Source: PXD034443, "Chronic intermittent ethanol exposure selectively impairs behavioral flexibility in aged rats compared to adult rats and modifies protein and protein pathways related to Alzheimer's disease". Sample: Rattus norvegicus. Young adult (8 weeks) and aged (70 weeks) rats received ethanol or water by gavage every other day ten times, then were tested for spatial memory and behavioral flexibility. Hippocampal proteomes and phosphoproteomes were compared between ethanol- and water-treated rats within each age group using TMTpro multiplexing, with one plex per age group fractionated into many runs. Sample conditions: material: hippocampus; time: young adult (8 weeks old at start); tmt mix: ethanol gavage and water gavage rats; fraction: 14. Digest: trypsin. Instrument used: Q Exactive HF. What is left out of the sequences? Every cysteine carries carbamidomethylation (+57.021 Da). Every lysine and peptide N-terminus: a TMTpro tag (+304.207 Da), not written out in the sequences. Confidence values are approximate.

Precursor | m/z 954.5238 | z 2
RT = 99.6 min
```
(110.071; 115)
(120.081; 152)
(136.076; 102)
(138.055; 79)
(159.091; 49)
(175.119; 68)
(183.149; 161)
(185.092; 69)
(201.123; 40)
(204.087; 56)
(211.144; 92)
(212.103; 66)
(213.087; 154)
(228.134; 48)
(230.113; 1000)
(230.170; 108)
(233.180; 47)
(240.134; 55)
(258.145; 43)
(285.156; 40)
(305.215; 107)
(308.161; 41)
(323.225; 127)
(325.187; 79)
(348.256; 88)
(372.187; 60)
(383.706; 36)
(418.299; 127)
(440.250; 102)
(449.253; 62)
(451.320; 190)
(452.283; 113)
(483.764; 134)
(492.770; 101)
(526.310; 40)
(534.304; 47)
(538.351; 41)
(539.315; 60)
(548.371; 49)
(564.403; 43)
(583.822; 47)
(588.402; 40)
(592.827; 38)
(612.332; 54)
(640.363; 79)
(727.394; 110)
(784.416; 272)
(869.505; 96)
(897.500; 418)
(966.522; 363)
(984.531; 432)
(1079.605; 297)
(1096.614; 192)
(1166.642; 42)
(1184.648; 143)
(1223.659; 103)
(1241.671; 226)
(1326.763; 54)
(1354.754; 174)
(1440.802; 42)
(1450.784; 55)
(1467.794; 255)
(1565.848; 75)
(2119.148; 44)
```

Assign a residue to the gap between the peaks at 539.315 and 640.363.
The gap is 101.048, which matches threonine (T), residue mass 101.048.

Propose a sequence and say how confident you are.
FSTSGLSISGLNPLPN
Assignment confidence: 99%

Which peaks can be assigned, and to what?
m/z 230.113: y2
m/z 440.250: y4
m/z 452.283: b1
m/z 539.315: b2
m/z 640.363: b3
m/z 727.394: b4
m/z 784.416: b5
m/z 897.500: b6
m/z 984.531: b7
m/z 1184.648: b9
m/z 1241.671: b10
m/z 1354.754: b11
m/z 1565.848: b13
m/z 212.103: y2-H2O
m/z 213.087: y2-NH3
m/z 325.187: y3-H2O
m/z 966.522: b7-H2O
m/z 1079.605: b8-H2O
m/z 1166.642: b9-H2O
m/z 1223.659: b10-H2O
m/z 1450.784: b12-H2O
m/z 869.505: a6
m/z 1326.763: a11
m/z 183.149: internal PL-CO
m/z 201.123: internal LS
m/z 211.144: internal PL
m/z 228.134: internal LN
m/z 240.134: internal SGL-H2O
m/z 258.145: internal SGL
m/z 285.156: internal GLN
m/z 372.187: internal SGLN
m/z 120.081: Imm-F
m/z 305.215: whole tag

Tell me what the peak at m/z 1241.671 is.
m/z 1241.671 = b10; the first 10 residues (FSTSGLSISG), charge 1+.

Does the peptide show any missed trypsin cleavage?
Count: 0.

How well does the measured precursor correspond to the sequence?
m/z (calc) = 954.5235; error = +0.3 ppm.